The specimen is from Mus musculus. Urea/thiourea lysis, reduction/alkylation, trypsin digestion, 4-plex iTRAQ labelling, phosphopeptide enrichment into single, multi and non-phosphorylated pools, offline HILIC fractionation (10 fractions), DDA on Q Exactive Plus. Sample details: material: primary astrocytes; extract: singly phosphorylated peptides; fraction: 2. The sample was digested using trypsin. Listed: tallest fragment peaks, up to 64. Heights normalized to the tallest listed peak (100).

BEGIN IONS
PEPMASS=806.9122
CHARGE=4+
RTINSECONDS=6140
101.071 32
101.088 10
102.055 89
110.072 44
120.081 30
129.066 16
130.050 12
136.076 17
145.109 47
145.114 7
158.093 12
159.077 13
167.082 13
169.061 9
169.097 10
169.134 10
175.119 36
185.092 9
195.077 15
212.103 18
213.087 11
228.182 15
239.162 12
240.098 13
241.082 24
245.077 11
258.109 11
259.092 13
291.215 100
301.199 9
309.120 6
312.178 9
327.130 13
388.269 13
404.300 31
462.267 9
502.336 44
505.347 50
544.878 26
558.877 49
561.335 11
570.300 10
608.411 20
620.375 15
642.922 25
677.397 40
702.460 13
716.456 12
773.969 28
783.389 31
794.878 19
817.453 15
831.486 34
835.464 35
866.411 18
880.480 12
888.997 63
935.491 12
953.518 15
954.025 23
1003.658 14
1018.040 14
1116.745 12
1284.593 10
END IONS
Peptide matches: {"[+144.1021]-K[+144.1021]K[+144.1021]VTNIVS[+79.9663]FDDDEEEQGTGDTLK[+144.1021]": 0.90}
Molecular formula: C124[13C]12H223N32[15N]4O51P; Mass error: +6.6 ppm; Intensity explained: 66%; Cleavages seen: 10 of 22; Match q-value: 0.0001; Protein match: Sorting nexin-29 (Snx29, Q9D3S3); Taxon: Mus musculus; Neutral mass: 3223.620 Da
Fragment ions: imm(Q) at 101.071 | imm(E) at 102.055 | imm(F) at 120.081 | whole tag at 145.109 | internal GT at 159.077 | internal EQ-H2O at 240.098 | internal EE-H2O at 241.082 | internal DE at 245.077 | internal EQ at 258.109 | internal EE at 259.092 | y1 at 291.215 | y2 at 404.300 | b5++ at 502.336 | y3 at 505.347 | b6++ at 558.877 | b7++ at 608.411 | y4 at 620.375 | b8-H3PO4++ at 642.922 | y5 at 677.397 | b9-H3PO4++ at 716.456 | b10-H3PO4++ at 773.969 | y7-H2O at 817.453 | b11-H3PO4++ at 831.486 | y7 at 835.464 | b11++ at 880.480 | b12-H3PO4++ at 888.997 | b13-H3PO4++ at 953.518 | b13-H3PO4++ isotope at 954.025 | b5 at 1003.658 | b14-H3PO4++ at 1018.040 | b6 at 1116.745